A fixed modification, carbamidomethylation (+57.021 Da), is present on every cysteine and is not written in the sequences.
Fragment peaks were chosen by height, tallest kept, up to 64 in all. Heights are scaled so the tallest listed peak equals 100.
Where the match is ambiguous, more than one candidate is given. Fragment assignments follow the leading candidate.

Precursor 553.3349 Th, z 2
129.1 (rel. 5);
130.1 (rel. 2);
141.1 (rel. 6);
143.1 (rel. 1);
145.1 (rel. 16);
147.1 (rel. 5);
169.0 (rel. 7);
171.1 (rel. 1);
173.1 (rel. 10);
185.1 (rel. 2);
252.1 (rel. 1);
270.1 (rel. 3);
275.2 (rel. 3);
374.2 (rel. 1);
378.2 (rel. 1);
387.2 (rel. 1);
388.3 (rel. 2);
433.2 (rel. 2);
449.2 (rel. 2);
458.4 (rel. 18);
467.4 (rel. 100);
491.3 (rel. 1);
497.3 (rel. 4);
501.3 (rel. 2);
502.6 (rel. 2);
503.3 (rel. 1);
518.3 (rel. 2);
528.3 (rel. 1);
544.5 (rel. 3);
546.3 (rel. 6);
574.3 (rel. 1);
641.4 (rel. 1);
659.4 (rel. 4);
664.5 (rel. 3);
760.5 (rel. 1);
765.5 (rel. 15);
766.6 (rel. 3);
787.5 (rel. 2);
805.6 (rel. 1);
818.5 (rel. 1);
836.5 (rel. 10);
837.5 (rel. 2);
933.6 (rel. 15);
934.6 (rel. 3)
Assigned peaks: {"y1": 147.1, "y2": 275.2, "y3": 388.3, "y4": 501.3, "y5": 664.5, "y6": 765.5, "y7": 836.5, "y8": 933.6, "y8++": 467.4, "b2": 173.1, "b3": 270.1, "y1-H2O": 129.1, "y8-H2O++": 458.4, "a2": 145.1, "parent-H2O++": 544.5, "y6 iso1": 766.6, "y7 iso1": 837.5, "y8 iso1": 934.6}
Peptide: TAPATYLIKK (prob. 99%)
Monoisotopic mass: 1104.6543 Da
Share of listed intensity explained: 79%
Bonds covered: 8 of 9
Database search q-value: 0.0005
Protein match: Large ribosomal subunit protein uL11 (rplK, A0A147IZ10)
Residues the ladder does not order: T1-A2

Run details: Species in the dataset: Rhizobium sp. Leaf68 and Sphingomonas sp. Leaf257. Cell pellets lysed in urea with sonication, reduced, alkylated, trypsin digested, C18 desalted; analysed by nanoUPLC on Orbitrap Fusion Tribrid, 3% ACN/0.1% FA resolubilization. Proteins were proteolysed with trypsin. Acquisition: HCD on Orbitrap Fusion. Fragment tolerance: 0.5 m/z.